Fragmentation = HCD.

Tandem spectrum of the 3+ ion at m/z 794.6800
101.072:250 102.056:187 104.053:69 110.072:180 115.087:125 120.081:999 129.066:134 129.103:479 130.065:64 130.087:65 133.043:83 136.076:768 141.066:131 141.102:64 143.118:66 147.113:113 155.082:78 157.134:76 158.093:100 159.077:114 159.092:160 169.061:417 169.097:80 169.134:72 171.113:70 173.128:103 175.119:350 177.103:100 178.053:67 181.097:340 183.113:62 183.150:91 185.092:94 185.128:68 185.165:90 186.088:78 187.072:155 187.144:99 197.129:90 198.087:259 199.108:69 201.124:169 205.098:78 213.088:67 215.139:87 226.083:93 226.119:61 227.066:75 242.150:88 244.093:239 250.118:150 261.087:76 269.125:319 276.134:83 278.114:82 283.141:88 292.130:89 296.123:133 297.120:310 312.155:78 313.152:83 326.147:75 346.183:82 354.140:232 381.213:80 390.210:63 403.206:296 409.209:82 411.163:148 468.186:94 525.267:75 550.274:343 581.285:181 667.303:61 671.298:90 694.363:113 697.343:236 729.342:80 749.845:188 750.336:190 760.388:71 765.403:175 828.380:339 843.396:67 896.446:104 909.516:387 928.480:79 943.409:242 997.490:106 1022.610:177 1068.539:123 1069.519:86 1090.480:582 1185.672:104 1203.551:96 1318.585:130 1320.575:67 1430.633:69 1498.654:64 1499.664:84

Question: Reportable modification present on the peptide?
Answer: Yes - acetylation on the N-terminus.

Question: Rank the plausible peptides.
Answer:
1) [Acetyl]-GSGSPSFSSPMDIFDMFFGGGGR 0.99

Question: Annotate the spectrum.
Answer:
| m/z | ion |
|---|---|
| 175.119 | y1 |
| 346.183 | y4 |
| 403.206 | y5 |
| 550.274 | y6 |
| 697.343 | y7 |
| 828.380 | y8 |
| 943.409 | y9 |
| 1090.480 | y10 |
| 1318.585 | y12 |
| 187.072 | b2 |
| 244.093 | b3 |
| 158.093 | y1-NH3 |
| 169.061 | b2-H2O |
| 226.083 | b3-H2O |
| 159.077 | a2 |
| 104.053 | Imm-M |
| 120.081 | Imm-F |

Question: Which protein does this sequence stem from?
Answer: DnaJ homolog subfamily A member 4 (DNAJA4, Q8WW22), residues 76 to 98.